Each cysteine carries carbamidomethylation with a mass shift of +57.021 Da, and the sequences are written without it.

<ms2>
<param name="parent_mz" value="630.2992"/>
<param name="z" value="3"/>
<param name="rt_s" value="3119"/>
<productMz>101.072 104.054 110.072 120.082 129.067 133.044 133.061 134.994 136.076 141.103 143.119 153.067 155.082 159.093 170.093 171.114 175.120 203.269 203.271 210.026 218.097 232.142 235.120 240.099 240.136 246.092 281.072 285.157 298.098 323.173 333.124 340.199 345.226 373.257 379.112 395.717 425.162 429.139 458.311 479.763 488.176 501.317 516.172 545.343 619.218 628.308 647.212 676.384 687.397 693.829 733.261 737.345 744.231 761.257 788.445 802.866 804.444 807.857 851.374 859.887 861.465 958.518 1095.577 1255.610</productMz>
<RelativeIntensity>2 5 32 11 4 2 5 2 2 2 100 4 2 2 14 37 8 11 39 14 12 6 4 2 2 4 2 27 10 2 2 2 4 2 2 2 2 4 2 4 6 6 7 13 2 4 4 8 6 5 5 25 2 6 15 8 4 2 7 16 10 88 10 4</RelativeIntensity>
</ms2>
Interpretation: GLNMSMCHPGQMSLLGR 0.99
Formula: C76H129N25O23S4
Theoretical neutral mass: 1887.8576 Da
Error: +9.6 ppm
Matched intensity: 73%
Bonds covered: 15 of 16
Taxon: Homo sapiens
Fragment assignments: a2 143.119, y9 958.518, b2 171.114, Imm-H 110.072, b3 285.157, y13²⁺ 737.345, y15²⁺ 859.887, y5 545.343, internal-NM-CO 218.097, internal-CH 298.098, y8 861.465, y10 1095.577, y1 175.120, y14²⁺ 802.866, y6 676.384, internal-SMCH 516.172, y15-NH3²⁺ 851.374, y2 232.142, Imm-M 104.054, y12²⁺ 693.829, internal-NM 246.092, internal-HP 235.120, y3 345.226, y9²⁺ 479.763, y11 1255.610, y11²⁺ 628.308, internal-MCH 429.139, y7 804.444, y4 458.311, internal-SMC 379.112, internal-NMS 333.124, internal-PG 155.082, Imm-Q 101.072, Imm-C(cam) 133.044

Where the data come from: Sample species: Homo sapiens. Digestion: trypsin. The method of fragmentation was HCD.